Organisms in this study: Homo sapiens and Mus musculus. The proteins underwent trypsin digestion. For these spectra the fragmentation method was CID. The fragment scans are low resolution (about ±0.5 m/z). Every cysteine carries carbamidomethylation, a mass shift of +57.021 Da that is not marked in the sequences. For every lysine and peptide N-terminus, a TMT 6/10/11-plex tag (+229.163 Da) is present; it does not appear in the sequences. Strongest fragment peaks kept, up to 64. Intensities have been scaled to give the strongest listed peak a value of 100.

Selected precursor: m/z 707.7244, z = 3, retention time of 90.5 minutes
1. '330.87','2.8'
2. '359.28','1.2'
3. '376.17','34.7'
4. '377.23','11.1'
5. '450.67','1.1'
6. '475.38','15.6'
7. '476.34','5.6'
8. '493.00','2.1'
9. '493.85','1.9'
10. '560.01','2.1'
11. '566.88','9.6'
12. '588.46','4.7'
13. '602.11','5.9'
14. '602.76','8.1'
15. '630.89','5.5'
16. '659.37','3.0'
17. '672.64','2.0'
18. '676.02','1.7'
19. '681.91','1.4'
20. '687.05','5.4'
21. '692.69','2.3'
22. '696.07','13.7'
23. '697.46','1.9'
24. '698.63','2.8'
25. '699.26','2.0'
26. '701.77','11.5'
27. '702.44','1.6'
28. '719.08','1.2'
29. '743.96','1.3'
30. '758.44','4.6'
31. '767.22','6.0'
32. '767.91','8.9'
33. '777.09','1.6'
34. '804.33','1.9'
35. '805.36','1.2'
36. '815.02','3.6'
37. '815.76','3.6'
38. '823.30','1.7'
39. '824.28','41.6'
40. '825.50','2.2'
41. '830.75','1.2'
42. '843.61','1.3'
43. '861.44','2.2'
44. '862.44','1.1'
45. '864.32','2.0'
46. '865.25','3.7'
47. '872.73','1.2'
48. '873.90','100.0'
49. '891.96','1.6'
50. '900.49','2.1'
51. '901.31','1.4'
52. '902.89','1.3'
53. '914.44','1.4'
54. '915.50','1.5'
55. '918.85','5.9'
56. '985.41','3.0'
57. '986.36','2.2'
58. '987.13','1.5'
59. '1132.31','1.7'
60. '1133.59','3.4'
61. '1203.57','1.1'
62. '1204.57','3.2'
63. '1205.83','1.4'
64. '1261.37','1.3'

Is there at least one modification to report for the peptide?
The answer is no.

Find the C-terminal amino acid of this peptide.
Lysine (K).

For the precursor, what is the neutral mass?
M = (m/z − 1.00728) × 3 = 2120.151 Da.

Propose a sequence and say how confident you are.
- IAEENGAAFAGGTDLVK | 99%

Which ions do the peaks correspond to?
- b16++, 873.90
- b15++, 824.28
- y1, 376.17
- y2, 475.38
- prec-H2O+++, 701.77
- y1 iso1, 377.23
- b9++, 566.88
- b10++, 602.76
- y2 iso1, 476.34
- y3, 588.46
- b15-H2O++, 815.02
- b8, 985.41
- b8 iso1, 986.36
- y6, 861.44
- y9-H2O++, 560.01
- y7-H2O, 900.49
- y7-H2O iso1, 901.31
- y6 iso1, 862.44

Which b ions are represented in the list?
b8, b9, b10, b15 and b16.